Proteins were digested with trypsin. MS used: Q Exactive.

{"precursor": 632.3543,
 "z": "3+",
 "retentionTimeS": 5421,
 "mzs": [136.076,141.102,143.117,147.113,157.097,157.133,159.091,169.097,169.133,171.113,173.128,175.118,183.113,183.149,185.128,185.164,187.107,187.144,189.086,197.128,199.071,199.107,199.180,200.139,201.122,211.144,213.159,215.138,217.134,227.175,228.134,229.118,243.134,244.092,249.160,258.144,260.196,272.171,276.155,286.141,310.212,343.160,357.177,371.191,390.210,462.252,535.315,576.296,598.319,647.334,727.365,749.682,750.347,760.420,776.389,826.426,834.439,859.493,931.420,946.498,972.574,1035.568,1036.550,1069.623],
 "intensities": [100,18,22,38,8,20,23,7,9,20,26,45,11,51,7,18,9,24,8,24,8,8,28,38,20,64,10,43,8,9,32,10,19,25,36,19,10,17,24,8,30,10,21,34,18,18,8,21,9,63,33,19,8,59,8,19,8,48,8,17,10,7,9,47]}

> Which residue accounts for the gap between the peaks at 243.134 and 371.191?
The peaks are 128.057 apart, matching glutamine (Q) with residue mass 128.059.

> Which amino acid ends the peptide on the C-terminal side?
Lysine, symbol K.

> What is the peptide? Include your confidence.
IEQLNEVPLVLANSVEK (confidence 99%)

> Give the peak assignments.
[(147.113, "y1"), (215.138, "a2"), (243.134, "b2"), (258.144, "y2-18"), (276.155, "y2"), (310.212, "VPL internal"), (343.160, "NEV internal"), (357.177, "LNE internal"), (371.191, "b3"), (462.252, "y4"), (535.315, "y10^2+"), (576.296, "y5"), (598.319, "b5"), (647.334, "y6"), (727.365, "b6"), (760.420, "y7"), (826.426, "b7"), (859.493, "y8"), (972.574, "y9"), (1069.623, "y10")]

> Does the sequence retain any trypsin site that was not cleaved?
None.

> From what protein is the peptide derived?
Large ribosomal subunit protein uL4 C-terminal domain-containing protein (PANT1444_LOCUS7470, A0A7S0EDW9), residues 142 to 158.

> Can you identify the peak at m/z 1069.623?
The identity of the m/z 1069.623 peak is y10: the last 10 residues (PLVLANSVEK), charge 1+.